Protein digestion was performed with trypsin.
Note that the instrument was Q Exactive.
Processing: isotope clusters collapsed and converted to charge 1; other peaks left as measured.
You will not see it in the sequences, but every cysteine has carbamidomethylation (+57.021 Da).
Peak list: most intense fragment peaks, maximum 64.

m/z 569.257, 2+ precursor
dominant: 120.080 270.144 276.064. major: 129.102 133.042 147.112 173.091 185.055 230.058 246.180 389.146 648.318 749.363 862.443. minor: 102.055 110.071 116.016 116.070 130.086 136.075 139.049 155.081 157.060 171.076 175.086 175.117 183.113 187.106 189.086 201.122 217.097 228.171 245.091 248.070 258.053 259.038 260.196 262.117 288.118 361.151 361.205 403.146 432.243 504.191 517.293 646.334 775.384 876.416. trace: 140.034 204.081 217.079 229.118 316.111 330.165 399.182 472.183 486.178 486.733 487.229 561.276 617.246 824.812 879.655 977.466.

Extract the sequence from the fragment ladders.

With a charge of 2+, the precursor at m/z 569.257 amounts to 1136.499 Da as a neutral molecule.

From a start of water plus a proton (19.018), the y ions read from the C-terminal end:
y1 147.112: +128.094 = K
y2 246.180: +99.068 = V
y3 361.205: +115.025 = D
y4 432.243: +71.038 = A
y6 648.318: +216.075 = tentatively D + T, or E + S, order unknown
y7 749.363: +101.045 = T
y8 862.443: +113.080 = L/I
y9 977.466: +115.023 = D
Gap from the last y ion to MH+: 160.04 = C(+57.02)

b ladder, read from the N-terminal end, beginning with a proton (1.007):
b2 276.064: +275.057 = tentatively C(+57.02) + D, order unknown
b3 389.146: +113.082 = L/I

These singly charged ions give only part of the sequence: CDLT[216.075 Da]ADVK. I and L are not distinguished.

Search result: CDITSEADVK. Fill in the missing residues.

SE accounts for the 216.075 gap (calc. 216.075).
The peptide's calculated mass is 1136.502 Da.

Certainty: near certain
Ions assigned: 276.064 (b2); 749.363 (y7); 246.180 (y2); 133.042 (a1); 147.112 (y1); 129.102 (y1-18); 389.146 (b3); 648.318 (y6); 862.443 (y8); 130.086 (y1-17); 403.146 (int. SEAD); 361.151 (a3); 248.070 (a2); 432.243 (y4); 288.118 (int. SEA); 361.205 (y3); 102.055 (imm. E); 258.053 (b2-18); 228.171 (y2-18); 330.165 (int. DIT); 977.466 (y9); 316.111 (int. EAD); 472.183 (b4-18)